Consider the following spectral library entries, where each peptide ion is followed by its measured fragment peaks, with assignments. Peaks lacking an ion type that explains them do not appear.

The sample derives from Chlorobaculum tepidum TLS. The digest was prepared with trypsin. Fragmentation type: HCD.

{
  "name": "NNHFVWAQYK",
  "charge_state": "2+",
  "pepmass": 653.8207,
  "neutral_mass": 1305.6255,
  "msms": {"1078.550": [213, "y8"],"997.464": [130, "b8"],"980.441": [140, "b8-NH3"],"941.486": [828, "y7"],"869.404": [358, "b7"],"852.379": [227, "b7-NH3"],"798.366": [184, "b6"],"794.419": [719, "y6"],"781.341": [97, "b6-NH3"],"695.351": [721, "y5"],"645.307": [293, "parent-NH3²⁺"],"612.289": [477, "b5"],"595.264": [195, "b5-NH3"],"549.243": [85, "int. WAQY"],"539.777": [522, "y8²⁺"],"513.220": [559, "b4"],"509.272": [508, "y4"],"504.261": [199, "int. FVWA"],"496.194": [250, "b4-NH3"],"485.223": [111, "a4"],"438.233": [137, "y3"],"421.208": [436, "y3-NH3"],"420.223": [274, "y3-H2O"],"386.182": [235, "int. WAQ"],"366.152": [744, "b3"],"349.125": [358, "b3-NH3"],"348.141": [511, "b3-H2O"],"310.176": [999, "y2"],"292.165": [131, "y2-H2O"],"286.154": [132, "int. VW"],"285.134": [307, "int. HF"],"258.124": [93, "int. WA"],"257.139": [178, "int. HF-CO"],"252.109": [152, "int. NH"],"247.144": [120, "int. FV"],"212.066": [197, "b2-NH3"],"200.103": [172, "int. AQ"]}
}
Certainty: 99%